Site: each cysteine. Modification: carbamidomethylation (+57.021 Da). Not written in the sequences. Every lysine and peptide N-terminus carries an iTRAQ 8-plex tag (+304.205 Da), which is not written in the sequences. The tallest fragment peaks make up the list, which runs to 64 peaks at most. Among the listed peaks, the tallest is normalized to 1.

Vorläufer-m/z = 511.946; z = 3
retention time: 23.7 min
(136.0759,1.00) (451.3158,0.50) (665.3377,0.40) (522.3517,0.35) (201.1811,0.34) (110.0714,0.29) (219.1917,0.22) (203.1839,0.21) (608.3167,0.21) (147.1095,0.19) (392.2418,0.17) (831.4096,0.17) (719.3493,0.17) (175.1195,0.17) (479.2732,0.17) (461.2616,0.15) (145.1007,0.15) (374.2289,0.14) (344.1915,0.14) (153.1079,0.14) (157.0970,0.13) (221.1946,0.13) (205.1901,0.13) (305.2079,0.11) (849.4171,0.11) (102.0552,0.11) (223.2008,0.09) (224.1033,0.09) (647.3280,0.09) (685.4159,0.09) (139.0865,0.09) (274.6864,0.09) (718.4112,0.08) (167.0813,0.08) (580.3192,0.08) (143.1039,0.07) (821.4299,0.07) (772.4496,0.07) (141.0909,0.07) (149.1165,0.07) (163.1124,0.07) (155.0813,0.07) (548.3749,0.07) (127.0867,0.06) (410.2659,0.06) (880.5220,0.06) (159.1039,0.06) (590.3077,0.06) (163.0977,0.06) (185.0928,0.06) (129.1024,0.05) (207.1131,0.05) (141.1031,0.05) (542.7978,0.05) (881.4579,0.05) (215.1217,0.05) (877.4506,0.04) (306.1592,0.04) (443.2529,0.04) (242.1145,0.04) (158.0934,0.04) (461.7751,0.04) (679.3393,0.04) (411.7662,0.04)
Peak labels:
451.3158 y(1)
522.3517 y(2)
685.4159 y(3)
772.4496 y(4)
392.2418 b(1)
479.2732 b(2)
608.3167 b(3)
665.3377 b(4)
849.4171 b(6)
461.2616 b(2)-H2O
590.3077 b(3)-H2O
647.3280 b(4)-H2O
831.4096 b(6)-H2O
580.3192 a(3)
821.4299 a(6)
127.0867 internal-GP-CO
155.0813 internal-GP
157.0970 internal-PS-CO
167.0813 internal-PS-H2O
185.0928 internal-PS
224.1033 internal-GPS-H2O
242.1145 internal-GPS
102.0552 imm E
136.0759 imm Y
Best hit: SSEGPSYAK (0.99)
Molecular formula: C53[13C]14H108N16[15N]2O22
Theoretical neutral mass: 1532.8296 Da
Bonds covered: 8 of 8
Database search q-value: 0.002
Measured neutral mass: 1532.816 Da

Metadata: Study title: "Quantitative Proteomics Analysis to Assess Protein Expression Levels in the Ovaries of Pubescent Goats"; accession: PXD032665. In terms of species, the sample is from Capra hircus. The sample: strain: Anhui white goat; material: ovary; itraq mix: prepubertal and pubertal ovaries. The digestion used trypsin. The experiment used Q Exactive HF as its mass spectrometer.